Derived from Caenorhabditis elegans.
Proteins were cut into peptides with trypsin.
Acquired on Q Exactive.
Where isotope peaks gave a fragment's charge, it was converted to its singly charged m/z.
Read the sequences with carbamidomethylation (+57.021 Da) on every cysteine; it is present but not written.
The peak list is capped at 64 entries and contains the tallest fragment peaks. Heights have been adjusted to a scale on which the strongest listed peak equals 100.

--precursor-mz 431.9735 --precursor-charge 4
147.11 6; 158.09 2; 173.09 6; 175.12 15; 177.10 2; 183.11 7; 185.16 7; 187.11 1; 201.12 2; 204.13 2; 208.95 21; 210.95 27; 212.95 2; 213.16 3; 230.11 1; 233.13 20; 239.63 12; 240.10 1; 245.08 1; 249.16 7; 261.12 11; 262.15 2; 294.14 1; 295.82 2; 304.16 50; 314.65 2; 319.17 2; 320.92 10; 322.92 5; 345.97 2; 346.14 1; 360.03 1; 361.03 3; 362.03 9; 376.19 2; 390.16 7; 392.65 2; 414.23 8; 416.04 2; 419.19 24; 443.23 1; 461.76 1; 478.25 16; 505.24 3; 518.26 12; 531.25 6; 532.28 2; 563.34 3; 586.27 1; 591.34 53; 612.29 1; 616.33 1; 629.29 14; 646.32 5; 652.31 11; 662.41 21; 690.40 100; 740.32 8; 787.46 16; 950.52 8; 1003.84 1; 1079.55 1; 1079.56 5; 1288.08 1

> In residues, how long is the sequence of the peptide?
It contains 14 residues.

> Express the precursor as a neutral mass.
1723.865 Da, calculated as (m/z − 1.00728) × 4.

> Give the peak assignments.
690.40 b6, 591.34 b5, 304.16 y2, 419.19 y3, 662.41 a6, 233.13 int. PY-CO, 787.46 b7, 478.25 b4, 175.12 y1, 629.29 y5-NH3, 239.63 b4++, 518.26 y4, 261.12 int. PY, 950.52 b8, 390.16 int. PYE, 185.16 int. LV-CO, 646.32 y5, 1079.56 b9, 213.16 int. LV, 158.09 y1-NH3, 314.65 y5-H2O++, 245.08 int. DE

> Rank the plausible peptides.
1. RSPHLVPYEQVDER	99%

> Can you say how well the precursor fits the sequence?
The computed m/z is 431.9733; the error is therefore +0.4 ppm.

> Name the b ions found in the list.
b4, b5, b6, b7, b8 and b9.

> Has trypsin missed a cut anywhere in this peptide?
It contains 1, located after R1.